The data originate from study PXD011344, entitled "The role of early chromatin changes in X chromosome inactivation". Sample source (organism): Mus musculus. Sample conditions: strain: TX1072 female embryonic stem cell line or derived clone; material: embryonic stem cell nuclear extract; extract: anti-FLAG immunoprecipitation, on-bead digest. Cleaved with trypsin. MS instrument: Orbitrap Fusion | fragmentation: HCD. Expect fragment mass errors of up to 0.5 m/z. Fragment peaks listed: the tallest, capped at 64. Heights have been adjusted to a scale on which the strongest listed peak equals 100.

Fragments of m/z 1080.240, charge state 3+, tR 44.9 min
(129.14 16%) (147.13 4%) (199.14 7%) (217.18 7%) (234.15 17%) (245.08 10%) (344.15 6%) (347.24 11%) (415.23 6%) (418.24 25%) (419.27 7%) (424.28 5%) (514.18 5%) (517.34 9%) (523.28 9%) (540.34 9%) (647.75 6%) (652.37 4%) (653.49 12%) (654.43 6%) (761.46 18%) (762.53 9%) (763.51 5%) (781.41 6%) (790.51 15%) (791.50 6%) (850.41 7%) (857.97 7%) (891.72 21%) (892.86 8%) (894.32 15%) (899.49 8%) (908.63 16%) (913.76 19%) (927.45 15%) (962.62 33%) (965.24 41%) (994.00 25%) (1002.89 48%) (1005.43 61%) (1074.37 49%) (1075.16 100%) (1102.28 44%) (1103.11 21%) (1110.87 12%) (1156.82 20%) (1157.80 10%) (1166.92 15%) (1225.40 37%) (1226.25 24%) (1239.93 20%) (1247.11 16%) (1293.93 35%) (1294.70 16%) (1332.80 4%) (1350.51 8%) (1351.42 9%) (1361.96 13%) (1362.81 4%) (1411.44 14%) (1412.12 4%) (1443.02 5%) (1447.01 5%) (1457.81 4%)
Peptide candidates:
  ILKGQLHHNTGEETRLEMDKFPFVALSK [0.99]
Formula: C145H232N40O42S | Theoretical neutral mass: 3237.6969 Da | Neutral mass: 3237.698 Da | Order not shown by the fragments: I1-K3, G4-Q5, N9-E13, T14-R15, L16-D19, P22-F23
What each peak is: 1074.37 p-H2O+++ | 1002.89 b26+++ | 1102.28 b19++ | 965.24 b25+++ | 1225.40 y21++ | 1293.93 y22++ | 962.62 y25+++ | 418.24 y4 | 891.72 y15++ | 1239.93 b21++ | 1156.82 y20++ | 761.46 y7 | 234.15 y2 | 908.63 y8 | 129.14 y1-H2O | 927.45 b8 | 790.51 b7 | 1411.44 b24++ | 1361.96 b23++ | 653.49 b6 | 347.24 y3 | 517.34 y5 | 540.34 b5 | 523.28 b5-NH3 | 899.49 a8 | 1350.51 y23++ | 857.97 b15++ | 199.14 a2 | 217.18 y2-NH3 | 419.27 y4 isotope | 654.43 b6 isotope | 791.50 b7 isotope | 1447.01 b25++ | 1443.02 y25++ | 147.13 y1 | 1457.81 b13